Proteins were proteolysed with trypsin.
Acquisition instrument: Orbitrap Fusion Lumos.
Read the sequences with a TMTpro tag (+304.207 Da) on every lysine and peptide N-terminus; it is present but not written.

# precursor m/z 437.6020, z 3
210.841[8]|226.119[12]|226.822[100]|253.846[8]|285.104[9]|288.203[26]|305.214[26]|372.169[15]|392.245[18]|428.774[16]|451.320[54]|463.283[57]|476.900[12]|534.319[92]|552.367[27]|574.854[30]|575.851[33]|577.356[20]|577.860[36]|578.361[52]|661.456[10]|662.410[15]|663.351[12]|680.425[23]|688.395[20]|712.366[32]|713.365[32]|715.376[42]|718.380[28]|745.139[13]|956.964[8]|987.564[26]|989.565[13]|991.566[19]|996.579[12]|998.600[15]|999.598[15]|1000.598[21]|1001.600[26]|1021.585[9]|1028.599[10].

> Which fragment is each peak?
534.319 is b3, 463.283 is b2, 451.320 is y1, 552.367 is y2, 305.214 is whole tag, 680.425 is y4, 688.395 is b5, 392.245 is b1, 662.410 is y4-H2O, 226.119 is internal APG

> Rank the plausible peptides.
SAAPGATK, probability 99%

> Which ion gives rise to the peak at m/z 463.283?
What appears at m/z 463.283 is b2, namely the first 2 residues (SA), charge 1+.

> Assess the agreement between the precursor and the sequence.
Referenced to the computed m/z of 437.6023, the error is -0.7 ppm.

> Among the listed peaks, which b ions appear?
b1, b2, b3 and b5.